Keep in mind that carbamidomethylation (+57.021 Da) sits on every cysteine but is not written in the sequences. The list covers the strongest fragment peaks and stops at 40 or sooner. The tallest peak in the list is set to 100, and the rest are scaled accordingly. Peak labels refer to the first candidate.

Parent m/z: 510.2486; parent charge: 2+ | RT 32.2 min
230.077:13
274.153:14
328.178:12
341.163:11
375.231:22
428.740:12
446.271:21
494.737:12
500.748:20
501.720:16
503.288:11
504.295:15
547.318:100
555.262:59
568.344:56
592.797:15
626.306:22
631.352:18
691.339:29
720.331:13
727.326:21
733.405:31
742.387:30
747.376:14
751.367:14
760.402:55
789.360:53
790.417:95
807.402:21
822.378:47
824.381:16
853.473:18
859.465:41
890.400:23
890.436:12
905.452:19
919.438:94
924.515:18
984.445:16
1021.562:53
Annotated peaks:
* 375.231 = y3
* 446.271 = y4
* 547.318 = y5
* 733.405 = y6
* 790.417 = y7
* 905.452 = y8
* 230.077 = b2
Interpretation: NDGWTAVTR - very strong, 99%
Modifications: none; Formula: C43H66N14O15; Calculated monoisotopic mass: 1018.4832 Da; Precursor mass error: -0.5 ppm; Protein match: Methionine aminopeptidase (map, A0A0H3C9X3); Position in protein: 231-239; Neutral mass: 1018.483 Da; Stretches of unproven order: V7-R9

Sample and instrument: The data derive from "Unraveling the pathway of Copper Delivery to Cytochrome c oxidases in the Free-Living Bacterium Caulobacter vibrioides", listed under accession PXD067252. The sample originates from Caulobacter vibrioides NA1000. Sample conditions: strain: NA1000; material: whole cells. Proteolytic enzyme: trypsin. Spectra from timsTOF Pro.